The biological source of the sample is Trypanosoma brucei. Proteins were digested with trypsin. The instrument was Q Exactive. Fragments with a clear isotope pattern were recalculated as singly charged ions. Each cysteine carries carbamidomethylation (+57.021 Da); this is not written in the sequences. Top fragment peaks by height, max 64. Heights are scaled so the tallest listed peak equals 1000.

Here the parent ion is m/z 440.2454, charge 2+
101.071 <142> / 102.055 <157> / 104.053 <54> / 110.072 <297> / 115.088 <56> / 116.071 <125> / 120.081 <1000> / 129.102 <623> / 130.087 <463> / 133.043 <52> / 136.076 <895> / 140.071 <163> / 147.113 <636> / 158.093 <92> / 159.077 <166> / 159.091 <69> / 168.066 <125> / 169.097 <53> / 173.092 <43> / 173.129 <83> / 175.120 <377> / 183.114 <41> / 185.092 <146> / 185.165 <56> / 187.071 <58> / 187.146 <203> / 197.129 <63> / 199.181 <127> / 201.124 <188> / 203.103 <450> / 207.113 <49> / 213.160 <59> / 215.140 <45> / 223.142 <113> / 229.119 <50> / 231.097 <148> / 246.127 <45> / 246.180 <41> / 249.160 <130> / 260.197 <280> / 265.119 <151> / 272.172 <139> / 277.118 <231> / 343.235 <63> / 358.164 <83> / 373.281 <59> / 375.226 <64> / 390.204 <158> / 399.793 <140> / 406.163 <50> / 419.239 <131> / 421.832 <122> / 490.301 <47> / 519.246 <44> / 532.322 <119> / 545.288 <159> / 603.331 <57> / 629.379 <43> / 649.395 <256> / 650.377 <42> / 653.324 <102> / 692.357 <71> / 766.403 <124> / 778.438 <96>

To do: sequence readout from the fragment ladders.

Precursor (2+) at m/z 440.2454: neutral mass 878.476 Da.

y series, reading in from the C-terminus, initial value water plus a proton (19.018):
y1 147.113: +128.095 = K
y2 260.197: +113.084 = L/I
y3 373.281: +113.084 = L/I
y5 649.395: +276.114 = tentatively E + F, order unknown
y6 778.438: +129.043 = E
From the final y ion to the whole peptide (MH+): 101.05 = T

Reading, N- to C-terminus: TE[gap 276.114]LLK (unresolved stretches are given as masses). L is written for L/I.

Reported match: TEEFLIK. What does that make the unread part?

276.114 = EF (calculated 276.111)
The peptide's calculated mass is 878.475 Da.

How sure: secure
Peak annotations:
120.081  F immonium
147.113  y1
129.102  y1-18
130.087  y1-17
203.103  a2
260.197  y2
649.395  y5
390.204  int. EFL
102.055  E immonium
231.097  b2
778.438  y6
373.281  y3
406.163  int. EEF
519.246  int. EEFL